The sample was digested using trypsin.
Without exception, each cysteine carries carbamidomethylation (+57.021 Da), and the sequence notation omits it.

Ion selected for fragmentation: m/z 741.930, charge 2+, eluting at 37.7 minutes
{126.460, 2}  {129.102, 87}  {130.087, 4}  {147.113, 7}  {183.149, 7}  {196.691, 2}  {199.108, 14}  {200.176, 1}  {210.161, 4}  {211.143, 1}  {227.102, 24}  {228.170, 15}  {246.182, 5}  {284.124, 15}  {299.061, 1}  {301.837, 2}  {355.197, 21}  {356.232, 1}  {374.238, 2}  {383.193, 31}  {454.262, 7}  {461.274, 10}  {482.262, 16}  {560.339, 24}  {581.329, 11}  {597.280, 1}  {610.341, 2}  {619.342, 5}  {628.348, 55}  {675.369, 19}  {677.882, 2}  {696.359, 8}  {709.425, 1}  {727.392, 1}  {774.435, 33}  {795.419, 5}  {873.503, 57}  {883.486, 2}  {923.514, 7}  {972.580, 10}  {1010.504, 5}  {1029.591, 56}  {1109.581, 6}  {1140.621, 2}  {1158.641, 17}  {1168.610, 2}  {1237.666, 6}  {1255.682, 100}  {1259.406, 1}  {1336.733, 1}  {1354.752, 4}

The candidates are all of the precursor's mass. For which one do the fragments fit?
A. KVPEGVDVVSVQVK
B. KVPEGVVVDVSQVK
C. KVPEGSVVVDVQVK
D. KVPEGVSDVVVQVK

The answer is B.

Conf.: almost certain
Interpreted peaks: y(1)-H2O 129.102 | y(1)-NH3 130.087 | y(1) 147.113 | internal PE-CO 199.108 | a(2) 200.176 | b(2)-H2O 210.161 | b(2)-NH3 211.143 | internal PE 227.102 | b(2) 228.170 | y(2) 246.182 | internal PEG 284.124 | y(3) 374.238 | internal VPEG 383.193 | b(4) 454.262 | y(4) 461.274 | internal PEGVV 482.262 | y(5) 560.339 | internal PEGVVV 581.329 | b(12)-H2O²⁺ 610.341 | b(12)²⁺ 619.342 | y(12)²⁺ 628.348 | y(6) 675.369 | y(13)²⁺ 677.882 | b(7) 709.425 | y(7) 774.435 | y(8) 873.503 | b(9) 923.514 | y(9) 972.580 | y(10) 1029.591 | y(11)-H2O 1140.621 | y(11) 1158.641 | b(12) 1237.666 | y(12) 1255.682 | b(13) 1336.733 | y(13) 1354.752